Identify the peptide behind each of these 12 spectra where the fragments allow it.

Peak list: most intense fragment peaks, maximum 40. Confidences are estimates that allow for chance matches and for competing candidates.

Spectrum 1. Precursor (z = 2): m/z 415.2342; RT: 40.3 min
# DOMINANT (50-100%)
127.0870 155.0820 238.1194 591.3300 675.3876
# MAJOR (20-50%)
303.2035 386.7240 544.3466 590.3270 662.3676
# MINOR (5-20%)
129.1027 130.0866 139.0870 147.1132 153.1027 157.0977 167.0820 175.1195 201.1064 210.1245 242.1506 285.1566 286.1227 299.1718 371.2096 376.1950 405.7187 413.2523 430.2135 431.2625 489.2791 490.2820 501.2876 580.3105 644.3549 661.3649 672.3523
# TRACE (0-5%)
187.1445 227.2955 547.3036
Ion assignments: {"y1": 147.1132, "y3": 303.2035, "y4": 431.2625, "y5": 544.3466, "y6": 675.3876, "y7 2+": 386.7240, "b2": 155.0820, "b3": 286.1227, "y1-H2O": 129.1027, "y1-NH3": 130.0866, "y4-H2O": 413.2523, "a2": 127.0870, "GV internal": 157.0977, "LQ internal": 242.1506, "QGV internal": 285.1566, "LQG internal": 299.1718, "MLQG internal": 430.2135}
Match: GPMLQGVK (99%)

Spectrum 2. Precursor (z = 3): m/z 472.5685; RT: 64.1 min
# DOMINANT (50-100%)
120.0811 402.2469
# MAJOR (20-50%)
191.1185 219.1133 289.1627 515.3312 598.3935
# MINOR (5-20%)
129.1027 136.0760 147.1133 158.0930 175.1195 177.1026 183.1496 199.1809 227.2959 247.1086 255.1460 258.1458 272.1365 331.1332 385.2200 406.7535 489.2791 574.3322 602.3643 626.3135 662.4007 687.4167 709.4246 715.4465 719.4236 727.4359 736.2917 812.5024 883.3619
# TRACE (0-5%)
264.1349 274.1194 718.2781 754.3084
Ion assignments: {"y1": 175.1195, "y3": 289.1627, "y4": 402.2469, "y5": 515.3312, "y6": 662.4007, "y7": 719.4236, "b8": 754.3084, "y1-NH3": 158.0930, "y3-NH3": 272.1365, "y4-NH3": 385.2200, "b2-H2O": 274.1194, "b8-H2O": 736.2917, "b9-H2O": 883.3619, "a2": 264.1349, "imm. F": 120.0811, "imm. Y": 136.0760}
Match: QYSSGSSGFIIGGR (90%)

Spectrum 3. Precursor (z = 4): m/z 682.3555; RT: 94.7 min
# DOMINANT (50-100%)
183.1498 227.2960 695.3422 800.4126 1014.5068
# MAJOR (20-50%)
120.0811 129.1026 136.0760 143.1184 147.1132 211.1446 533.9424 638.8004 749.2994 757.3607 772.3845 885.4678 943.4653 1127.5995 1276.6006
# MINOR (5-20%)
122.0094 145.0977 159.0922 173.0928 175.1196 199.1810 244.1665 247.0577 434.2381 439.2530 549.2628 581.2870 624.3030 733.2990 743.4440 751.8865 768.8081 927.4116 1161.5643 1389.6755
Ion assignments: {"y1": 175.1196, "y4": 434.2381, "y5": 549.2628, "y7": 757.3607, "y9": 943.4653, "y11": 1161.5643, "y11 2+": 581.2870, "y12": 1276.6006, "y12 2+": 638.8004, "y13": 1389.6755, "y13 2+": 695.3422, "y14 2+": 751.8865, "y15 2+": 800.4126, "y15 3+": 533.9424, "b8": 772.3845, "b9": 885.4678, "b10": 1014.5068, "b11": 1127.5995, "TA-CO internal": 145.0977, "TA internal": 173.0928, "IP-CO internal": 183.1498, "IP internal": 211.1446, "PIID internal": 439.2530, "imm. F": 120.0811}
Match: KPSASVSDLEIPIIDFASVHADTASR (99%)

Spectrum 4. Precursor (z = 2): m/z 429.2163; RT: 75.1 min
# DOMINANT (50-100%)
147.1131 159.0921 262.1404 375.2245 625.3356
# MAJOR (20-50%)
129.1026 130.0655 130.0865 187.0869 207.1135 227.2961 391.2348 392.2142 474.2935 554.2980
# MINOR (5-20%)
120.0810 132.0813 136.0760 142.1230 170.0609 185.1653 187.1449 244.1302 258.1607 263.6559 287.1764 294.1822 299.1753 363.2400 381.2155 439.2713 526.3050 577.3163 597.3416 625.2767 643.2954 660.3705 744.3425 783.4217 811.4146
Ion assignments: {"y1": 147.1131, "y2": 294.1822, "y3": 381.2155, "y5": 643.2954, "y6": 744.3425, "y1-H2O": 129.1026, "y1-NH3": 130.0865, "a2": 187.1449, "imm. F": 120.0810}
Match: LTC[Methylthio]ISFK (50%); alternatively ITC[Methylthio]LSFK (50%)
These differ only by I and L, which have the same mass.

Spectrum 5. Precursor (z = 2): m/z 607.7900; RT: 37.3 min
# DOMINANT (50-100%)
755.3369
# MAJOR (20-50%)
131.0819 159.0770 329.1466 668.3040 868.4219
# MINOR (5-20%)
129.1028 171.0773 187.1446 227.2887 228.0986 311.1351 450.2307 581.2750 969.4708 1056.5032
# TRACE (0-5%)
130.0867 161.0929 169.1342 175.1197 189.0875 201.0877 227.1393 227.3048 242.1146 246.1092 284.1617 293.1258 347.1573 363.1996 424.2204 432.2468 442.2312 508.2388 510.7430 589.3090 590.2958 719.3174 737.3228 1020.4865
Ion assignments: {"y1": 175.1197, "y3": 363.1996, "y4": 450.2307, "y5": 581.2750, "y6": 668.3040, "y7": 755.3369, "y8": 868.4219, "y9": 969.4708, "y10": 1056.5032, "b2": 159.0770, "b3": 246.1092, "b4": 347.1573, "y7-H2O": 737.3228, "b3-H2O": 228.0986, "b4-H2O": 329.1466, "b5-H2O": 442.2312, "a2": 131.0819, "ST-CO internal": 161.0929, "ST-H2O internal": 171.0773, "ST internal": 189.0875}
Match: SASTISSMSTSR (99%)

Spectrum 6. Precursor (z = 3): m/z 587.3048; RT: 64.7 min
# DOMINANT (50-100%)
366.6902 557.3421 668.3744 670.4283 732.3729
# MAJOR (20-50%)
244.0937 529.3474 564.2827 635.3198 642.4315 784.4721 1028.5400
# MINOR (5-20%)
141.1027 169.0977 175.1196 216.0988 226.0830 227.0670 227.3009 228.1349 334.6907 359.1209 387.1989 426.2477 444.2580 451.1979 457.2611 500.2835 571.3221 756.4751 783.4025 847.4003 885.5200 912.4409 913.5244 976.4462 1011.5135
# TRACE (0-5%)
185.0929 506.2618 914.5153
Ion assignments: {"y1": 175.1196, "y3": 451.1979, "y4": 564.2827, "y5": 635.3198, "y6": 732.3729, "y6 2+": 366.6902, "y7": 847.4003, "y8": 976.4462, "b4": 444.2580, "b5": 557.3421, "b6": 670.4283, "b7": 784.4721, "b8 2+": 457.2611, "b9": 1028.5400, "y3-CH4SO": 387.1989, "y4-CH4SO": 500.2835, "y5-CH4SO": 571.3221, "y6-CH4SO": 668.3744, "y6-CH4SO 2+": 334.6907, "y7-CH4SO": 783.4025, "y8-CH4SO": 912.4409, "b4-H2O": 426.2477, "b9-NH3": 1011.5135, "b9-NH3 2+": 506.2618, "a5": 529.3474, "a6": 642.4315, "a7": 756.4751, "PA-CO internal": 141.1027, "PA internal": 169.0977, "NE-CO internal": 216.0988, "NE-H2O internal": 226.0830, "LN internal": 228.1349, "NE internal": 244.0937, "NED internal": 359.1209}
Match: RLSSLLNEDPAIM[Oxidation]ER (99%)

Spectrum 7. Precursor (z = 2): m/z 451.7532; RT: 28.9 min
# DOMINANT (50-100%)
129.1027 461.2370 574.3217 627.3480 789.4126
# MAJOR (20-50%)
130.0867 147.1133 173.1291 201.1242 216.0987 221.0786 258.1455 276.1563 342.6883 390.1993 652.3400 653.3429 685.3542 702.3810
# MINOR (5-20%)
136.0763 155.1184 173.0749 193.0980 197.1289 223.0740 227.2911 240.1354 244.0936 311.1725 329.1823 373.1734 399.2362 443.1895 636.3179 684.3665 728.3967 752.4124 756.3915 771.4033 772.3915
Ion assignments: {"y1": 147.1133, "y2": 276.1563, "y3": 390.1993, "y4": 461.2370, "y5": 574.3217, "y6": 702.3810, "y7": 789.4126, "b2": 201.1242, "b3": 329.1823, "b6": 627.3480, "b7": 756.3915, "y1-H2O": 129.1027, "y1-NH3": 130.0867, "y2-H2O": 258.1455, "y3-NH3": 373.1734, "y6-H2O": 684.3665, "y6-NH3": 685.3542, "y6-H2O 2+": 342.6883, "y7-H2O": 771.4033, "y7-NH3": 772.3915, "b3-H2O": 311.1725, "a2": 173.1291, "a7": 728.3967, "SQ internal": 216.0987, "NE internal": 244.0936}
Match: LSQLANEK (90%)

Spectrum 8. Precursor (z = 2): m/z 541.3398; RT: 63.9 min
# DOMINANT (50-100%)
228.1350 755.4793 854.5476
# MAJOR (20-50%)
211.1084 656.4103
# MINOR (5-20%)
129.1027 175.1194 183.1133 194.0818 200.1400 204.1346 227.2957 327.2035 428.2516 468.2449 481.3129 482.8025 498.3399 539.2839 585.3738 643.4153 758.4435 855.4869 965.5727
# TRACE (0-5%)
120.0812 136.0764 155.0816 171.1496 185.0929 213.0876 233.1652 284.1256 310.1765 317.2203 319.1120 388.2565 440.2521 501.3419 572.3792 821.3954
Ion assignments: {"y1": 175.1194, "y4": 498.3399, "y5": 585.3738, "y6": 656.4103, "y7": 755.4793, "y8": 854.5476, "b2": 228.1350, "b3": 327.2035, "y4-NH3": 481.3129, "y9-NH3": 965.5727, "y9-H2O 2+": 482.8025, "b2-NH3": 211.1084, "b3-NH3": 310.1765, "a2": 200.1400, "SP internal": 185.0929}
Match: VQVVASPLIR (99%)

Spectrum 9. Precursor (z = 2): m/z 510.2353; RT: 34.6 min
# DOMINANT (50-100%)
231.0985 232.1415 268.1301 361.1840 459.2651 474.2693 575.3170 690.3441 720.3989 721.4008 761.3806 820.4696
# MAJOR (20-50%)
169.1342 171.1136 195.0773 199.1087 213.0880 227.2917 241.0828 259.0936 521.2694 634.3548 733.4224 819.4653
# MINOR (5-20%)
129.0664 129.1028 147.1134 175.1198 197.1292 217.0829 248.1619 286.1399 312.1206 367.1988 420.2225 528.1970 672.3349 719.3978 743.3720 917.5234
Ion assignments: {"y1": 175.1198, "y2": 232.1415, "y3": 361.1840, "y4": 474.2693, "y5": 575.3170, "y6": 690.3441, "y7": 761.3806, "b2": 259.0936, "y6-H2O": 672.3349, "y7-H2O": 743.3720, "b2-H2O": 241.0828, "b3-H2O": 312.1206, "b5-H2O": 528.1970, "a2": 231.0985, "DT internal": 217.0829}
Match: EEADTLEGR (99%)

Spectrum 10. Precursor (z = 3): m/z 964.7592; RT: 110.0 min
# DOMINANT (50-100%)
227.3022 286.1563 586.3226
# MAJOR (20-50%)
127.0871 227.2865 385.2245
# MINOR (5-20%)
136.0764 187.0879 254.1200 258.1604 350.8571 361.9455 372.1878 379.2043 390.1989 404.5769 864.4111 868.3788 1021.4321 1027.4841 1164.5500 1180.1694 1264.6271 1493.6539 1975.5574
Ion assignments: {"y3": 390.1989, "y5": 586.3226, "y7": 864.4111, "y8": 1027.4841, "y9": 1164.5500, "y12": 1493.6539, "y17 2+": 1021.4321, "b2": 286.1563, "b3": 385.2245, "y3-H2O": 372.1878, "y3-NH3 2+": 187.0879, "a2": 258.1604, "imm. Y": 136.0764}
Match: VWVVYGFNGC[Methylthio]EVDDVHYYDPVQDK (90%)

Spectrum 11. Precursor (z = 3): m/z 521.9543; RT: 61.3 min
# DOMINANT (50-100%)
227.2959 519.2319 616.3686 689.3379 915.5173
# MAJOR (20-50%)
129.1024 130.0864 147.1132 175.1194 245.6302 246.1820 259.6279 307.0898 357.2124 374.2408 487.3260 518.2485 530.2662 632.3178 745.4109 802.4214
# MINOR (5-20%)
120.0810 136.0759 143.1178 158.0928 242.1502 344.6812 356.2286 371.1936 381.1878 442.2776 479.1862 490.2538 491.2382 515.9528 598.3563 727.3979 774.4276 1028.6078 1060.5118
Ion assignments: {"y1": 147.1132, "y2": 246.1820, "y3": 374.2408, "y4": 487.3260, "y5": 616.3686, "y6": 745.4109, "y8": 915.5173, "y9": 1028.6078, "y1-H2O": 129.1024, "y1-NH3": 130.0864, "y3-H2O": 356.2286, "y3-NH3": 357.2124, "y5-H2O": 598.3563, "y6-H2O": 727.3979, "b4-H2O": 381.1878, "b5-H2O": 518.2485, "b5-NH3": 519.2319, "b5-H2O 2+": 259.6279, "b6-NH3": 632.3178, "b7-NH3": 689.3379, "b7-H2O 2+": 344.6812, "b8-NH3": 802.4214, "b10-NH3": 1060.5118, "b10-H2O 2+": 530.2662, "a2": 158.0928, "parent-H2O 3+": 515.9528, "IQ internal": 242.1502, "EIQ internal": 371.1936}
Match: QGVNHLGLEEIQVK (99%)

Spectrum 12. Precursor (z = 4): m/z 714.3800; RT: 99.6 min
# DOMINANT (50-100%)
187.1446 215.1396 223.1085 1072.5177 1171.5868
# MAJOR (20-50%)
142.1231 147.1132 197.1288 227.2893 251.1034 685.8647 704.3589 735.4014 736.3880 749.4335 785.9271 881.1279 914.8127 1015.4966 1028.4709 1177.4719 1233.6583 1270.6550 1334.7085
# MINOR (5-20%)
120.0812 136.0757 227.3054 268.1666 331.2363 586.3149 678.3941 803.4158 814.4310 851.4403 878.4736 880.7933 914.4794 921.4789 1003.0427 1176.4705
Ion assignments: {"y1": 147.1132, "y3": 331.2363, "y7": 803.4158, "y9": 1015.4966, "y10": 1072.5177, "y11": 1171.5868, "y12": 1270.6550, "y13 2+": 704.3589, "y20 2+": 1003.0427, "y24 3+": 814.4310, "y26 3+": 880.7933, "y27 3+": 914.4794, "b2": 215.1396, "b9": 921.4789, "b14": 1334.7085, "b2-H2O": 197.1288, "b3-H2O": 268.1666, "a2": 187.1446, "y26 3+ isotope": 881.1279, "y27 3+ isotope": 914.8127}
Match: ITAQGLEHAIAGTALHVVGPDDDIEAIK (99%)

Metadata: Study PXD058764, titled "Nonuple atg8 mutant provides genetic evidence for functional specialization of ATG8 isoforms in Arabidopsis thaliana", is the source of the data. The material is from Arabidopsis thaliana. Peptides were generated by digestion with trypsin. Mass spectrometer: Orbitrap Exploris 480. Fragmentation method: HCD.